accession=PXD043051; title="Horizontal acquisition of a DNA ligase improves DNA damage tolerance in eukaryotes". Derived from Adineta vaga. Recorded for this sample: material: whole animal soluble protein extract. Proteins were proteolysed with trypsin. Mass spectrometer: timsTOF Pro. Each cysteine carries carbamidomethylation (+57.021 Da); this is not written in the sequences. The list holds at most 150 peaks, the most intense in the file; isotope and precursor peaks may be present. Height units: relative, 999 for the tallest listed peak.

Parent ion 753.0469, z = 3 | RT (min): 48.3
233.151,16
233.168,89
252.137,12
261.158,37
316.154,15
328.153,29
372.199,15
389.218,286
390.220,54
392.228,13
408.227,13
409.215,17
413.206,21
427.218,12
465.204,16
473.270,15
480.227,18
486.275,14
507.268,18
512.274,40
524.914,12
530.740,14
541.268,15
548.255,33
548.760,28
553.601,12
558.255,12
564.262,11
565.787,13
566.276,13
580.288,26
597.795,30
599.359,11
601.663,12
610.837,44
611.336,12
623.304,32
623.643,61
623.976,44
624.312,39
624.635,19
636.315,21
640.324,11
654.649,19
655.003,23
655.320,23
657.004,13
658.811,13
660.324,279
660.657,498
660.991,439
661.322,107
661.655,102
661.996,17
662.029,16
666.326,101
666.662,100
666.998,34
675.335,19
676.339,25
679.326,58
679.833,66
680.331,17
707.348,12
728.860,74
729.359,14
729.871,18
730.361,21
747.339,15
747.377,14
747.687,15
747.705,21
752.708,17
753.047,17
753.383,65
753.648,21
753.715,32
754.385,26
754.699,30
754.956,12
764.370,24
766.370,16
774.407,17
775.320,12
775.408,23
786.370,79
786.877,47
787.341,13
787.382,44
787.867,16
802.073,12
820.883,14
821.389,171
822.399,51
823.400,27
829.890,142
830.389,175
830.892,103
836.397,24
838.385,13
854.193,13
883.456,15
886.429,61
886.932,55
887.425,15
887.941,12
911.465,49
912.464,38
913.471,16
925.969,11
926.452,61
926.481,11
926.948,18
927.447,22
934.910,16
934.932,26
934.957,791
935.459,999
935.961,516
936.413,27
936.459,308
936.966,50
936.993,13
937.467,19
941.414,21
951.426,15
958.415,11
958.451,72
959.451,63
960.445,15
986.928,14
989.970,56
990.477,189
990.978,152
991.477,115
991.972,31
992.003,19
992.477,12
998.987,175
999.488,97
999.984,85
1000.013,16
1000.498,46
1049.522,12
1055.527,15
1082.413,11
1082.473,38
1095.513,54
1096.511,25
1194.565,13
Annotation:
ion	m/z
a2	233.17
b2	261.16
ISD internal	316.15
b3-NH3	372.20
b3	389.22
b3 M+1	390.22
PISD internal	413.21
b4	486.28
y4	507.27
PISDV internal	512.27
y9 2+	548.26
y9 2+ M+1	548.76
y10 2+	597.80
b5	599.36
y16 3+	623.64
y16 3+ M+1	623.98
y16 3+ M+2	624.31
y5	636.32
y17 3+	666.33
y17 3+ M+1	666.66
y17 3+ M+2	667.00
PISDVY internal	675.34
y11 2+	679.33
y11 2+ M+1	679.83
y11 2+ M+2	680.33
y12 2+	728.86
y12 2+ M+1	729.36
y6-NH3	747.34
b13 2+	747.38
prec 3+	753.05
y6	764.37
y13 2+	786.37
y13 2+ M+1	786.88
y13 2+ M+2	787.38
y14-H2O 2+	820.88
y7	821.39
y7 M+1	822.40
y7 M+2	823.40
y14 2+	829.89
y14 2+ M+1	830.39
y14 2+ M+2	830.89
b8-NH3	883.46
y15 2+	886.43
y15 2+ M+1	886.93
b16 2+	911.47
y16-H2O 2+	925.97
y16-NH3 2+	926.45
y16-NH3 2+ M+1	926.95
y16-NH3 2+ M+2	927.45
y16 2+	934.96
y16 2+ M+1	935.46
y16 2+ M+2	935.96
y16 2+ M+3	936.46
y8-NH3	941.41
y8	958.45
y8 M+1	959.45
y17-H2O 2+	989.97
y17-NH3 2+	990.48
y17-NH3 2+ M+1	990.98
y17-NH3 2+ M+2	991.48
y17-NH3 2+ M+3	991.97
y17 2+	998.99
y17 2+ M+1	999.49
y17 2+ M+2	999.98
y18 2+	1055.53
y9	1095.51
y9 M+1	1096.51
y10	1194.57
Sequence: FIQPISDVYVHHGQEANFR [0.99]
Elemental formula: C103H149N29O29 | Precursor error: +5.0 ppm | Cleavages seen: 16 of 18 | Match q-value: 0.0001 | Residues whose order the peaks leave open: N17-R19